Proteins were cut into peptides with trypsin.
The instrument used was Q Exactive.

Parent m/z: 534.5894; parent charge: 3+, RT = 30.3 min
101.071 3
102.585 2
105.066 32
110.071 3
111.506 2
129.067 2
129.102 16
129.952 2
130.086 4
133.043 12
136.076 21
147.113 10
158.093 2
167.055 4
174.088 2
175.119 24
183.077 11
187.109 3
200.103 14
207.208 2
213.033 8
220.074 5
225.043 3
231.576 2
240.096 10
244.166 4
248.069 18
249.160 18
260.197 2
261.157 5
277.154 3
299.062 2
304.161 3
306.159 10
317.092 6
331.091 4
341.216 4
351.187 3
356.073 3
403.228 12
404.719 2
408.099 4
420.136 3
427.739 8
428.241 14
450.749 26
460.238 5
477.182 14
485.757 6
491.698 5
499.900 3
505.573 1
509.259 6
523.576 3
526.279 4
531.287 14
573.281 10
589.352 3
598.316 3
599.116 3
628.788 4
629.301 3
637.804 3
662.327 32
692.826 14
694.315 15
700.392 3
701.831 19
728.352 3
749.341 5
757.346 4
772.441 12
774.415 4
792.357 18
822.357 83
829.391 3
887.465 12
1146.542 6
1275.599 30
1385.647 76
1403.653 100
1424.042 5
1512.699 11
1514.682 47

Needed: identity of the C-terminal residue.
R (arginine).

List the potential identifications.
AQQEEEDRIQAER [firm, 99%]

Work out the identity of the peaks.
imm Q: 101.071
y1-17: 158.093
y1: 175.119
b2-17: 183.077
b2: 200.103
y2: 304.161
y9^2: 573.281
y10-18^2: 628.788
y10^2: 637.804
y11-18^2: 692.826
y11^2: 701.831
y12-17^2: 757.346
y6: 772.441
y7: 887.465
y12-18: 1512.699
Probably mixed in: SC[Carbamidomethyl]C[Carbamidomethyl]MQVER, charge 2, m/z 535.21; its peaks: b2 248.069, y3 403.228, b3 408.099, y4 531.287, y5 662.327, y6 822.357